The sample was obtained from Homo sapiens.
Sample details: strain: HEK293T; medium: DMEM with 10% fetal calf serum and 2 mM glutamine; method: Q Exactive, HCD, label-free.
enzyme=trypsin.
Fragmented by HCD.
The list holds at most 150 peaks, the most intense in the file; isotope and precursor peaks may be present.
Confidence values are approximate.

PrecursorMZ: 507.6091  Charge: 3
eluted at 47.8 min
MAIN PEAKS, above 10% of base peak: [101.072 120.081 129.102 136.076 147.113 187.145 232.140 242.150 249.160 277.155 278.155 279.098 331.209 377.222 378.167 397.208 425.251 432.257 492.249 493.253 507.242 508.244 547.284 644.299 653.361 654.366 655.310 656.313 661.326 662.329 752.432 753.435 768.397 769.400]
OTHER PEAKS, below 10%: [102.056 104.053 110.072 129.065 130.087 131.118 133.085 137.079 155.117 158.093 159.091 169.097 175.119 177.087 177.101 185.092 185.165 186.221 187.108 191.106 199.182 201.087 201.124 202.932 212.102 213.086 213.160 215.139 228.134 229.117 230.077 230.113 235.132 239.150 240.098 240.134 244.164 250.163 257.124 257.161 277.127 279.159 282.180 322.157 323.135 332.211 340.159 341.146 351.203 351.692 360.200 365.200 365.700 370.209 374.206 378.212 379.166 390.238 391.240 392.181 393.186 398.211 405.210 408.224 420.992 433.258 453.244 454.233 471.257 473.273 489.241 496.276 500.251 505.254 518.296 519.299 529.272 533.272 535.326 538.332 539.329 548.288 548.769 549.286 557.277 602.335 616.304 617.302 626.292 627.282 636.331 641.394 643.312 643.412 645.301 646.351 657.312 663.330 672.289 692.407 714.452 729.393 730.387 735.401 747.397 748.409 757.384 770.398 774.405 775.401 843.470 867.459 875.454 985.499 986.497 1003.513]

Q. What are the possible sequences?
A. LYLQQTLNDTVGR (99%)

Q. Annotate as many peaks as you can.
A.
y6: 661.326
imm. Y: 136.076
a2: 249.160
y4: 432.257
b2: 277.155
y6 isotope: 662.329
y5: 547.284
y3: 331.209
y2: 232.140
y6-NH3: 644.299
internal LQ: 242.150
internal TL-CO: 187.145
imm. Q: 101.072
b6-H2O: 729.393
y1: 175.119
y5 isotope: 548.288
a2 isotope: 250.163
b5: 646.351
b6: 747.397
y7: 774.405
y6-H2O: 643.312
b3: 390.238
y7-NH3: 757.384
internal TL: 215.139
b6-NH3: 730.387
y4 isotope: 433.258
internal QQ: 257.124
b4: 518.296
y6-NH3 isotope: 645.301
y8: 875.454
internal TV: 201.124
y5-H2O: 529.272
internal ND: 230.077
y9-NH3: 986.497
internal QT-H2O: 212.102
internal LQQ: 370.209
imm. Y isotope: 137.079
y1-NH3: 158.093
internal LN: 228.134
internal YLQ: 405.210
y9: 1003.513
b4 isotope: 519.299
internal LQQT: 471.257
y10-H2O^2+: 557.277
y3 isotope: 332.211
y6 2nd isotope: 663.330
internal YLQQ: 533.272
y9-H2O: 985.499
b3 isotope: 391.240
internal QT: 230.113
b7-NH3: 843.470
y6-H2O^2+: 322.157

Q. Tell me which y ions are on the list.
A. y1, y2, y3, y4, y5, y6, y7, y8 and y9.